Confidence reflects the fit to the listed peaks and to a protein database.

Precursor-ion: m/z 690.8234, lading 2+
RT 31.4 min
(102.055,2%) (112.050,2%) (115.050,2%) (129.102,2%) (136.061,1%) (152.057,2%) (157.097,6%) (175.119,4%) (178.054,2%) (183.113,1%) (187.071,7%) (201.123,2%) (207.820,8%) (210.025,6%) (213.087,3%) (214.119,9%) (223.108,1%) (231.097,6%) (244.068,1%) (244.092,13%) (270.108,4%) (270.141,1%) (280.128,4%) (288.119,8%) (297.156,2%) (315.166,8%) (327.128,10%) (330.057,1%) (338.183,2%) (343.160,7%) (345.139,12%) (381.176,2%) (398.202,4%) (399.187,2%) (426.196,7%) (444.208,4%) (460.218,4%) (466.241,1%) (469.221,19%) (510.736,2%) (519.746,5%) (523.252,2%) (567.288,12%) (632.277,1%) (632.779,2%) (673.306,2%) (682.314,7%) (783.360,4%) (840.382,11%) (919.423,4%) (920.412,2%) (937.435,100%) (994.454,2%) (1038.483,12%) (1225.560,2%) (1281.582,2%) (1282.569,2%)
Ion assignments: y1 at 175.119; y2 at 338.183; y3 at 466.241; y4 at 567.288; y5 at 682.314; y6 at 783.360; y7 at 840.382; y8 at 937.435; y8 2+ at 469.221; y9 at 1038.483; y9 2+ at 519.746; b2 at 157.097; b3 at 214.119; b4 at 343.160; b5 at 444.208; y8-H2O at 919.423; y8-NH3 at 920.412; y8-H2O 2+ at 460.218; y9-H2O 2+ at 510.736; y12-H2O 2+ at 632.277; y12-NH3 2+ at 632.779; b5-H2O at 426.196; b6-H2O at 523.252; a2 at 129.102; a4 at 315.166; int(GG) at 115.050; int(GE) at 187.071; int(ET-H2O) at 213.087; int(ET) at 231.097; int(GGE) at 244.092; int(GET-H2O) at 270.108; int(GET) at 288.119; int(DTQ-H2O) at 327.128; int(DTQ) at 345.139; imm. E at 102.055
Best candidate: VGGETPGTDTQYR
Conf.: firm
Other contenders: none close
Molecular formula: C57H89N17O23; Theoretical neutral mass: 1379.6317 Da; Precursor mass error: +0.4 ppm; Share of listed intensity explained: 85%; Bond coverage: 11 of 12; Protein's organism: Amycolatopsis mediterranei; Precursor neutral mass: 1379.632 Da

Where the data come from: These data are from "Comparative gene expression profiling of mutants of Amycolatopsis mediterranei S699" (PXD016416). Taxonomy: Amycolatopsis mediterranei S699. Recorded for this sample: material: cells. The digesting enzyme was trypsin. MS used: Q Exactive.